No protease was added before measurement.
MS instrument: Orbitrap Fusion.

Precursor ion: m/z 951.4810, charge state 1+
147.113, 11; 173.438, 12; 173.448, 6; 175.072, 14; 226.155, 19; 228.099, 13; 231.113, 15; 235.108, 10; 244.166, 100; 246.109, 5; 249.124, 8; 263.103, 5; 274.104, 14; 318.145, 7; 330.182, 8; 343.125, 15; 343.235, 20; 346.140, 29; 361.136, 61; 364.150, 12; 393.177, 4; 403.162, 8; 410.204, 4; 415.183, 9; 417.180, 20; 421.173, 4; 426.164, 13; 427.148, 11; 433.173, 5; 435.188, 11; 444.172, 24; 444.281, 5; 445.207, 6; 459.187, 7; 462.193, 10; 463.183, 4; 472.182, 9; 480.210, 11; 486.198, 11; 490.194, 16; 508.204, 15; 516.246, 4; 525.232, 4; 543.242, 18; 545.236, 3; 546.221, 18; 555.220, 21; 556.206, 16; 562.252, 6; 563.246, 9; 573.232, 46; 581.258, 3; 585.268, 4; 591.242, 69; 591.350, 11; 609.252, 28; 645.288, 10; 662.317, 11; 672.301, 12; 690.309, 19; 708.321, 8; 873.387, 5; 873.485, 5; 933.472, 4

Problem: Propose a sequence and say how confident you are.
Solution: SSADFTVPK
ID confidence: confident

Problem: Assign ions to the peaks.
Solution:
ion	m/z
y(1)	147.113
b(2)	175.072
y(2)-H2O	226.155
internal FT-H2O	231.113
internal DF-CO	235.108
y(2)	244.166
b(3)	246.109
internal FT	249.124
internal DF	263.103
internal SAD	274.104
b(4)-H2O	343.125
y(3)	343.235
internal DFT-H2O	346.140
b(4)	361.136
internal DFT	364.150
internal SADF	421.173
internal ADFT	435.188
y(4)	444.281
a(5)	480.210
b(5)-H2O	490.194
b(5)	508.204
a(6)	581.258
b(6)-H2O	591.242
y(5)	591.350
b(6)	609.252
b(7)-H2O	690.309
b(7)	708.321
precursor-H2O	933.472